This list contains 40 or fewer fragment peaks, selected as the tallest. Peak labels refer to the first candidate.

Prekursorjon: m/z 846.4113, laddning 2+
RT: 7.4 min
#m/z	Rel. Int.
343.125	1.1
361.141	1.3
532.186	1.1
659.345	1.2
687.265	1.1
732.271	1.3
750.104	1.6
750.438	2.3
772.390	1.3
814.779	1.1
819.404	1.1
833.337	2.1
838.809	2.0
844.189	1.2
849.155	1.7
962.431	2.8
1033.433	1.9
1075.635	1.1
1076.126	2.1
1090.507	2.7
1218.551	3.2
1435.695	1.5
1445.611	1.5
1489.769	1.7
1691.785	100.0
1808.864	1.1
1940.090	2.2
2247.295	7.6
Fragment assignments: b4-H2O = 343.125, b4 = 361.141, y5 = 659.345, y9 = 1090.507, y13 = 1489.769
Top candidate: SDSAIKQSDTDQQIR - very likely
Theoretical neutral mass: 1690.8122 Da | Share of listed intensity explained: 5% | Bond coverage: 4 of 14 | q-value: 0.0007

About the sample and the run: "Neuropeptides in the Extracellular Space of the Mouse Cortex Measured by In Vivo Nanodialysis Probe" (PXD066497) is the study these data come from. The biological source of the sample is Mus musculus. The samples were not digested with a protease. MS instrument: timsTOF Pro.